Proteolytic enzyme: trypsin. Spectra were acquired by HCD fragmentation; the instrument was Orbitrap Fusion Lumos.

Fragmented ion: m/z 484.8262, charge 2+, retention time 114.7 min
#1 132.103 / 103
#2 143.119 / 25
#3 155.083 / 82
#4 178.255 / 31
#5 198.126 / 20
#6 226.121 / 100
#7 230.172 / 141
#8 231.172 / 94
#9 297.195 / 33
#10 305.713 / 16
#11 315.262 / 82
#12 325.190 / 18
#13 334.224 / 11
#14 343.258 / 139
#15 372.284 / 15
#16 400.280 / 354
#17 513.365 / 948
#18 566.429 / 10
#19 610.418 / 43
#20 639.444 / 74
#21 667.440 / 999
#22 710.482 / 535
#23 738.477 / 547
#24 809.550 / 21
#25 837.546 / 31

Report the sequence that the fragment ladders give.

Neutral precursor mass: 967.638 Da, from m/z 484.8262 at charge 2+.

With a proton (1.007) as the starting point, the b ladder from the N-terminus reads:
b1 343.258: +342.251 = L/I with the terminal +229.16
b2 400.280: +57.022 = G
b3 513.365: +113.085 = L/I
b4 610.418: +97.053 = P
b5 667.440: +57.022 = G
b6 738.477: +71.037 = A
b7 837.546: +99.069 = V
Interval from the last b ion to the full peptide (MH+ less H2O): 113.09 = L/I

[+229.1629]-IGLPGAVL is the matched peptide, and its calculated mass is 967.627 Da. Note that the steps do not separate L from I.

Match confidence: very strong
Fragment ions:
y1: 132.103
int(PG): 155.083
int(PGA): 226.121
intact tag: 230.172
y2: 231.172
a1: 315.262
int(GLPG): 325.190
b1: 343.258
a2: 372.284
b2: 400.280
b3: 513.365
b4: 610.418
a5: 639.444
b5: 667.440
a6: 710.482
b6: 738.477
a7: 809.550
b7: 837.546